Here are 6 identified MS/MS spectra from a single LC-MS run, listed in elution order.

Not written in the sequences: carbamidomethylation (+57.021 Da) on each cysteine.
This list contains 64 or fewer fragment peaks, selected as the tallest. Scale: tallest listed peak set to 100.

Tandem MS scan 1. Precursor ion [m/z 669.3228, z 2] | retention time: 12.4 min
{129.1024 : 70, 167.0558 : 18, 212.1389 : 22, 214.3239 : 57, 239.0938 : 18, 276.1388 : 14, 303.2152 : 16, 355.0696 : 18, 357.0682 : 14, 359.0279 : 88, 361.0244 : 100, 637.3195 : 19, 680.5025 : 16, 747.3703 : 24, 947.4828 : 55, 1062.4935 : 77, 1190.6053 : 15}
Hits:
- M[Oxidation]KDSLDEAERK - 0.99
Modified residues: oxidation on M1
Precursor error: +1.3 ppm
Share of listed intensity explained: 34%
Bonds covered: 5 of 10
Identified fragments: 129.1024 [y1-18]; 947.4828 [y8]; 747.3703 [y6]; 212.1389 [b2-64]; 303.2152 [y2]; 1190.6053 [y10]; 276.1388 [b2]

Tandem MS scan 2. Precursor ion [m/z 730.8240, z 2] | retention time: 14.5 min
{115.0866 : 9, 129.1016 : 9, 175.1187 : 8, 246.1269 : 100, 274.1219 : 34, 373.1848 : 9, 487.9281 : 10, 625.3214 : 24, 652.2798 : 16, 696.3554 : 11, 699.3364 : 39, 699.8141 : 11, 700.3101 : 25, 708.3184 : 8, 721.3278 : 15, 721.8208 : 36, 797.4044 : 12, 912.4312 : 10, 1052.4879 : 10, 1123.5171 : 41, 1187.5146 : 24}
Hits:
- CIAGM[Oxidation]DTAGGHAQR - 0.90
Modified residues: oxidation on M5
Precursor error: +2.6 ppm
Share of listed intensity explained: 58%
Bonds covered: 6 of 13
Identified fragments: 246.1269 [a2]; 721.8208 [precursor-18^2]; 274.1219 [b2]; 1187.5146 [y12]; 625.3214 [y6]; 797.4044 [y8]; 696.3554 [y7]; 912.4312 [y9]; 1052.4879 [y11-64]; 175.1187 [y1]

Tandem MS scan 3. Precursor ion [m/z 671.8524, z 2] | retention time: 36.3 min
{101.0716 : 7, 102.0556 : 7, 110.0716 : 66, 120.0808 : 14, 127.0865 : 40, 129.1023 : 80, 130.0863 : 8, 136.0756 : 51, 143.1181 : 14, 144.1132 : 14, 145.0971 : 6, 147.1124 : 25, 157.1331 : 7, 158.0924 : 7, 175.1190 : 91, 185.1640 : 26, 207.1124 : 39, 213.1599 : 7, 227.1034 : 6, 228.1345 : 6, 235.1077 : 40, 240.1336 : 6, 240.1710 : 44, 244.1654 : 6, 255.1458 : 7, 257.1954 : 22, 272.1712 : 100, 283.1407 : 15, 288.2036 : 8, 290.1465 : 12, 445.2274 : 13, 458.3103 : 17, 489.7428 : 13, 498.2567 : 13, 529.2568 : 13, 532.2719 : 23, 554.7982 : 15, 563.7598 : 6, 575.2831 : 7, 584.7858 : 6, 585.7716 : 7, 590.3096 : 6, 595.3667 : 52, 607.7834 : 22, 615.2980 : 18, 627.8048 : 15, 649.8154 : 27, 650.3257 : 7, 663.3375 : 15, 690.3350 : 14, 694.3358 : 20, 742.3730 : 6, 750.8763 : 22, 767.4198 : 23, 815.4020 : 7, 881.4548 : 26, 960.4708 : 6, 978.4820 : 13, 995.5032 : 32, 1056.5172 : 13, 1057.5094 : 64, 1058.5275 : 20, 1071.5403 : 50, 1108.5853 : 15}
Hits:
- YALNNGDHGIIR - 0.90
Modified residues: none
Precursor error: +8.4 ppm
Share of listed intensity explained: 41%
Bonds covered: 9 of 11
Identified fragments: 175.1190 [y1]; 110.0716 [immonium H]; 595.3667 [y5]; 136.0756 [immonium Y]; 235.1077 [b2]; 207.1124 [a2]; 995.5032 [y9]; 881.4548 [y8]; 767.4198 [y7]; 615.2980 [b6-18]; 458.3103 [y4]; 1108.5853 [y10]; 663.3375 [precursor-17^2]; 554.7982 [y10^2]; 978.4820 [y9-17]; 489.7428 [y9-17^2]; 498.2567 [y9^2]; 288.2036 [y2]; 158.0924 [y1-17]; 228.1345 [int(LN)]; 584.7858 [b11^2]; 590.3096 [y11^2]

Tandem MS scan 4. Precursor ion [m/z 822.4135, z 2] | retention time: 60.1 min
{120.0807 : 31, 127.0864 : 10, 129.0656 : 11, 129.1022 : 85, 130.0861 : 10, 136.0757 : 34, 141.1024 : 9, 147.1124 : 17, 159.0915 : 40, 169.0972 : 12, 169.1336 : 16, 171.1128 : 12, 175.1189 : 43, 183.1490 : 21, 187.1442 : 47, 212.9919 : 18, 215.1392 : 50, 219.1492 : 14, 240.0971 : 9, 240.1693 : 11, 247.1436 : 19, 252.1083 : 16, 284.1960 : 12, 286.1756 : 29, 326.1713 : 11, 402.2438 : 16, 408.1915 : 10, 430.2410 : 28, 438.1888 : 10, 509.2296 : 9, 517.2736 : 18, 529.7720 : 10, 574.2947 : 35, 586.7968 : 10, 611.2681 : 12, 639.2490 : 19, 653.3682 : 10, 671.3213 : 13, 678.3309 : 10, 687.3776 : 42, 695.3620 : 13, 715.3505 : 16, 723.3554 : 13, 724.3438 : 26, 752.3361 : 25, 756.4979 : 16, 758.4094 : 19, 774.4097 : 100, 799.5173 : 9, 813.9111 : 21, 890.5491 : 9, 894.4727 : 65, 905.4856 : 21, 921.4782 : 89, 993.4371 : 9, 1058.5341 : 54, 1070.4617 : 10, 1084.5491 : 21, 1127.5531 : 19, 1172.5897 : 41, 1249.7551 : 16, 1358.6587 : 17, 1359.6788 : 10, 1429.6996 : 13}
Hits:
- TLAWNHFSLGSPASR - 0.90
Modified residues: none
Precursor error: -5.6 ppm
Share of listed intensity explained: 57%
Bonds covered: 11 of 14
Identified fragments: 774.4097 [y8]; 921.4782 [y9]; 1058.5341 [y10]; 215.1392 [b2]; 187.1442 [a2]; 175.1189 [y1]; 687.3776 [y7]; 1172.5897 [y11]; 159.0915 [immonium W]; 574.2947 [y6]; 120.0807 [immonium F]; 286.1756 [b3]; 430.2410 [y4]; 813.9111 [precursor-17^2]; 1127.5531 [b10]; 517.2736 [y5]; 1358.6587 [y12]; 715.3505 [y13^2]; 252.1083 [int(NH)]; 695.3620 [a6]; 723.3554 [b6]; 671.3213 [y12-17^2]; 1429.6996 [y13]; 169.0972 [int(PA)]; 171.1128 [int(LG)]; 586.7968 [y11^2]; 529.7720 [y10^2]; 438.1888 [int(WNH)]; 141.1024 [int(PA-28)]

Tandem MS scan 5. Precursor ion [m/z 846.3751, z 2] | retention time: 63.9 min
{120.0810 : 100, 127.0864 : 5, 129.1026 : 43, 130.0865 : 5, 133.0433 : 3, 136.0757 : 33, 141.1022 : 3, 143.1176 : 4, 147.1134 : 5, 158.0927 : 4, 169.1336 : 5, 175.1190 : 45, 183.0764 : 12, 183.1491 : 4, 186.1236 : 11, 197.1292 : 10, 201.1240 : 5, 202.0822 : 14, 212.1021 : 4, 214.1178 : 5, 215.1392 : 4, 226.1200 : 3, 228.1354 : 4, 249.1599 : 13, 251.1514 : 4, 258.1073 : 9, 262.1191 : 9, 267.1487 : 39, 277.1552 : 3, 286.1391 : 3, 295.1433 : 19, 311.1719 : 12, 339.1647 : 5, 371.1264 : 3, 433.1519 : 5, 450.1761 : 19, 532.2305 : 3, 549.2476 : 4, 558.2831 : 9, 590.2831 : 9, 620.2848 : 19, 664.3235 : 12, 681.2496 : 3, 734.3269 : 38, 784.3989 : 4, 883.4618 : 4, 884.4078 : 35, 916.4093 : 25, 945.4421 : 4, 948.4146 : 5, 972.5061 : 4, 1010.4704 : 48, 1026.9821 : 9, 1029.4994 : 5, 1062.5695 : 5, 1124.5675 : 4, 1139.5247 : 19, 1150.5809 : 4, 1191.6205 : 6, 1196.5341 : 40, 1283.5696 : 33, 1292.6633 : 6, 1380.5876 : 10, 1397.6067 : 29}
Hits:
- FFNSGEYINAVCDR - 0.99
Modified residues: only the fixed ones
Precursor error: -3.1 ppm
Share of listed intensity explained: 63%
Bonds covered: 10 of 13
Identified fragments: 120.0810 [immonium F]; 1010.4704 [y8]; 175.1190 [y1]; 1196.5341 [y10]; 267.1487 [a2]; 734.3269 [y6]; 136.0757 [immonium Y]; 1283.5696 [y11]; 1397.6067 [y12]; 450.1761 [y3]; 295.1433 [b2]; 620.2848 [y5]; 1139.5247 [y9]; 202.0822 [int(NS)]; 249.1599 [int(YI-28)]; 1380.5876 [y12-17]; 262.1191 [int(FN)]; 433.1519 [y3-17]; 549.2476 [y4]; 228.1354 [int(IN)]; 158.0927 [y1-17]; 133.0433 [immonium C(cam)]; 277.1552 [int(YI)]

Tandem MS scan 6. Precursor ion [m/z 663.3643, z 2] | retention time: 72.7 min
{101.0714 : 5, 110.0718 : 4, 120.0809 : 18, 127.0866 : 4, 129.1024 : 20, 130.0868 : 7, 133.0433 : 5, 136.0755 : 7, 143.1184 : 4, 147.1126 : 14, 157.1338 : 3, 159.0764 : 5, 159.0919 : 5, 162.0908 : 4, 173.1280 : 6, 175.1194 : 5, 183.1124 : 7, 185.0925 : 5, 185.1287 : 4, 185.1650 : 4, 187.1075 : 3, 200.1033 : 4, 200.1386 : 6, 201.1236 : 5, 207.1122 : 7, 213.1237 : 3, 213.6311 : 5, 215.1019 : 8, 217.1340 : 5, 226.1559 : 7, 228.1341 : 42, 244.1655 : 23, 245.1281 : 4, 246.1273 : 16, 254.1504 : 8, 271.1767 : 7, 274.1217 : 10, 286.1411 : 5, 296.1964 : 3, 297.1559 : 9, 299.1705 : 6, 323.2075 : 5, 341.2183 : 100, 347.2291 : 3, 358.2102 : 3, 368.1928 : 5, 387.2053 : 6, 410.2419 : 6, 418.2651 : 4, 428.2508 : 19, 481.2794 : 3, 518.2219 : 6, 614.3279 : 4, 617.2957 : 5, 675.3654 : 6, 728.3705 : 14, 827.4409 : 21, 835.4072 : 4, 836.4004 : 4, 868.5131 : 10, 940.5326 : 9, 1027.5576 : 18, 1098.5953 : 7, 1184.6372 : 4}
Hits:
- GGLASIVNWSPPK - 0.99
Modified residues: none
Precursor error: +0.1 ppm
Share of listed intensity explained: 65%
Bonds covered: 10 of 12
Identified fragments: 341.2183 [y3]; 228.1341 [b3]; 244.1655 [y2]; 827.4409 [y7]; 129.1024 [y1-18]; 428.2508 [y4]; 1027.5576 [y9]; 728.3705 [y6]; 147.1126 [y1]; 940.5326 [y8]; 183.1124 [int(SI-18)]; 271.1767 [a4]; 130.0868 [y1-17]; 226.1559 [y2-18]; 1098.5953 [y10]; 299.1705 [b4]; 410.2419 [y4-18]; 173.1280 [int(SI-28)]; 200.1386 [a3]; 368.1928 [b5-18]; 323.2075 [y3-18]; 201.1236 [int(SI)]; 185.0925 [int(SP)]; 159.0764 [int(AS)]; 159.0919 [immonium W]; 614.3279 [y5]; 185.1287 [int(LA)]; 481.2794 [b6-18]; 157.1338 [int(LA-28)]

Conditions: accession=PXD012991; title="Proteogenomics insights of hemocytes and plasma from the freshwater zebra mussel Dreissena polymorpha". The sample was sourced from Dreissena polymorpha. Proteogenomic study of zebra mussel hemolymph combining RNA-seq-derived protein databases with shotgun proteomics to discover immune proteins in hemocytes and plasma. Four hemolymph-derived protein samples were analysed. Proteins run briefly into SDS-PAGE, excised as a single band, trypsin digested; peptides analysed by LC-MS/MS on a Q Exactive HF. The digestion used trypsin.